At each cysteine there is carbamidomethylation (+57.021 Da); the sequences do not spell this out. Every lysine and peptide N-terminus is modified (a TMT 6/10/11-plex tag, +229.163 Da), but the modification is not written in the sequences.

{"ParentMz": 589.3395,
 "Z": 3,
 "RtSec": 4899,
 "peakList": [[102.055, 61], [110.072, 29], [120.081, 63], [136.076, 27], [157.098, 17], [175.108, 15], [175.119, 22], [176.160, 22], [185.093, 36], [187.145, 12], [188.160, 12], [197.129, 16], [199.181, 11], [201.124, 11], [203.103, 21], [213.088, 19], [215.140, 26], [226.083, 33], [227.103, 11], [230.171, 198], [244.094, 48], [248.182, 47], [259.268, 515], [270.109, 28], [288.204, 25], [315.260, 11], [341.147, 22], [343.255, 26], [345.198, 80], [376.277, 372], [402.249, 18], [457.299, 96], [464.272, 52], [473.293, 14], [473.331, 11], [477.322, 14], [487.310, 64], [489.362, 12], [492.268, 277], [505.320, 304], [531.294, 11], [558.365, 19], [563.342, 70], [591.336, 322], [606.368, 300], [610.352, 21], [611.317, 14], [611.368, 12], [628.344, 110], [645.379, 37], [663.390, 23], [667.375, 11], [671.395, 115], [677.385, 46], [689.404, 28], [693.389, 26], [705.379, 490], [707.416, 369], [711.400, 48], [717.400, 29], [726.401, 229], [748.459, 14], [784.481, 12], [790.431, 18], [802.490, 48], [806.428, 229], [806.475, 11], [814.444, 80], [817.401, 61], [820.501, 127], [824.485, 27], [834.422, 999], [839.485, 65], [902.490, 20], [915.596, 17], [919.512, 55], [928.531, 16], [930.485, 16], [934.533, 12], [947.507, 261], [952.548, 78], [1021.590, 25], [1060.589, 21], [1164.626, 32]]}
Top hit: LNPGDLISVPENIR, probable, 90%
PTMs: only the fixed ones; Formula: C75[13C]4H133N20[15N]O24; Monoisotopic mass: 1764.9937 Da; Mass error: +1.7 ppm; Backbone bonds with an ion: 11 of 13; Taxon: Bacillus subtilis; Order taken from the database: P3-G4, S8-V9
Annotation: 102.055 = imm E, 175.119 = y(1), 230.171 = whole tag, 288.204 = y(2), 315.260 = a(1), 343.255 = b(1), 402.249 = y(3), 457.299 = b(2), 464.272 = y(8)(2+), 531.294 = y(4), 611.317 = y(5)-NH3, 611.368 = b(4), 628.344 = y(5), 726.401 = b(5), 814.444 = y(7), 839.485 = b(6), 1021.590 = b(8)-H2O

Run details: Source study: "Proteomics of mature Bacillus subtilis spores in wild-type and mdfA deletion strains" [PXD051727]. The sample comes from Bacillus subtilis PY79. Sample details: strain: PY79; material: mature spores; extract: high pH reversed-phase peptide fraction; fraction: 4. The proteins underwent trypsin digestion. The instrument in this experiment was Orbitrap Fusion.